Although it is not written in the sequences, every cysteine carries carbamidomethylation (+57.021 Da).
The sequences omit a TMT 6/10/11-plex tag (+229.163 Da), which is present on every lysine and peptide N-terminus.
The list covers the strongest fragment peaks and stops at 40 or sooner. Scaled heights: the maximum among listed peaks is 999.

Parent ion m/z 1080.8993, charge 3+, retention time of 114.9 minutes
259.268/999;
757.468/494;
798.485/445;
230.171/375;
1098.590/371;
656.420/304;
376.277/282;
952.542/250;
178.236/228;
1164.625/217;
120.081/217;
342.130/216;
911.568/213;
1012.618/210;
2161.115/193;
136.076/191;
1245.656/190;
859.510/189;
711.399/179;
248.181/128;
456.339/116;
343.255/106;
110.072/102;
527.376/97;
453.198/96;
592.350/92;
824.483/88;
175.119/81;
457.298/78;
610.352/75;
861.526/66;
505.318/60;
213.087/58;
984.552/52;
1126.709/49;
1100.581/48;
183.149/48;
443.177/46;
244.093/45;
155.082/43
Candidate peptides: {"IIAETPEDFYVYSGDDALTLPILSVGGR": "fairly high, 90%"}
Mods: only the fixed ones | Theoretical neutral mass: 3239.6805 Da | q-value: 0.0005 | From protein: 4-hydroxy-tetrahydrodipicolinate synthase (dapA, Q04796) | Organism: Bacillus subtilis
Annotated peaks: 120.081: immonium F, 136.076: immonium Y, 175.119: y(1), 230.171: cleaved tag, 342.130: internal PED, 343.255: b(1), 443.177: internal TPED, 456.339: b(2), 527.376: b(3), 656.420: b(4), 757.468: b(5), 798.485: y(8), 911.568: y(9), 1012.618: y(10), 1098.590: b(8), 1245.656: b(9)
Apparently also in the isolation window: TAAHTIQPDIAFGVDVGIAGDTPGISEK, 3+, precursor 1080.25. Ions: 376.277: y(1), 505.318: y(2), 592.350: y(3), 610.352: b(4), 711.399: b(5), 824.483: b(6), 859.510: y(6), 952.542: b(7), 1164.625: b(9)

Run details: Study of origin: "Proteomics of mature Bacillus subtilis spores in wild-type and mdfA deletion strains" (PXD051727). The material is from Bacillus subtilis PY79. Experimental condition: strain: PY79; material: mature spores; extract: high pH reversed-phase peptide fraction; fraction: 4. The digestion used trypsin. Instrument = Orbitrap Fusion.